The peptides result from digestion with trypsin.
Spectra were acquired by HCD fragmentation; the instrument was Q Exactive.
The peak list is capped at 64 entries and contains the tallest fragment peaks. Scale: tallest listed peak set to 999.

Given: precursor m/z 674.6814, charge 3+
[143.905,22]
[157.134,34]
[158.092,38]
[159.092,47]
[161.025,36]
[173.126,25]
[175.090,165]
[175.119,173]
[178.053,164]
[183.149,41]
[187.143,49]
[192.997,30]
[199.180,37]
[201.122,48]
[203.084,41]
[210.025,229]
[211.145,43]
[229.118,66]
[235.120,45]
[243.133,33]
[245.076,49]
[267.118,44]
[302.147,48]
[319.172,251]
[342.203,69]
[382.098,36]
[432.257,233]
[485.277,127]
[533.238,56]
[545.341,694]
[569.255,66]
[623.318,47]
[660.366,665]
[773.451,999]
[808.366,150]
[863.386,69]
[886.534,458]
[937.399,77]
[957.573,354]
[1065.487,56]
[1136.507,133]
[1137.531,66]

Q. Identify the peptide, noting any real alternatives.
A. AMKGFGTDEQAIIDLLGSR
Estimated probability: 0.99
Also possible: n/a

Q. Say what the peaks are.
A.
175.119	y1
319.172	y3
432.257	y4
545.341	y5
660.366	y6
773.451	y7
886.534	y8
957.573	y9
203.084	b2
808.366	b8
937.399	b9
533.238	b10^2+
1136.507	b11
158.092	y1-NH3
302.147	y3-NH3
175.090	a2
201.122	internal-ID-CO
229.118	internal-ID
245.076	internal-DE
342.203	internal-IID